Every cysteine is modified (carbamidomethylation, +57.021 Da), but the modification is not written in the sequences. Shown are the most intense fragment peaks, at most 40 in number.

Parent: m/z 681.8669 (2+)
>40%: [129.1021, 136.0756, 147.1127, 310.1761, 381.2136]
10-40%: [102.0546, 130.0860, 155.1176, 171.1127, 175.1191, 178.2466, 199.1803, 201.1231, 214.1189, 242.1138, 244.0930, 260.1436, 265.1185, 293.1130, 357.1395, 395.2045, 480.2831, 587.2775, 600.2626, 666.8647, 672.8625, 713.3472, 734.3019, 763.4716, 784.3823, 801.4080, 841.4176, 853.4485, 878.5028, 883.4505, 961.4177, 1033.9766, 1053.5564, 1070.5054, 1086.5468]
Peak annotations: 147.1127 y1; 310.1761 y2; 381.2136 y3; 480.2831 y4; 763.4716 y7; 878.5028 y8; 242.1138 b2; 357.1395 b3; 600.2626 b5; 713.3472 b6; 784.3823 b7; 883.4505 b8; 1053.5564 b10; 129.1021 y1-H2O; 130.0860 y1-NH3; 214.1189 a2; 672.8625 parent-H2O²⁺; 171.1127 internal AV; 244.0930 internal QD; 136.0756 Y immonium
Top candidate: [Delta:H(2)C(2)]-SQDKDLAVVAYK
Probability correct: 90%
Modified residues: an acetaldehyde adduct on the N-terminus | Precursor mass error: +0.1 ppm | Intensity explained: 68% | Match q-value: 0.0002 | From protein: Elongation factor Ts (tsf, A0AAD1BI84) | Position in protein: 320-331 | Neutral mass: 1361.719 Da

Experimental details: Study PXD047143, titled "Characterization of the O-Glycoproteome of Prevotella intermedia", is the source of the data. The analysed material came from Prevotella intermedia ATCC 25611 = DSM 20706. Sample conditions: strain: ATCC 25611. The digesting enzyme was trypsin. Instrument used: Orbitrap Fusion Lumos.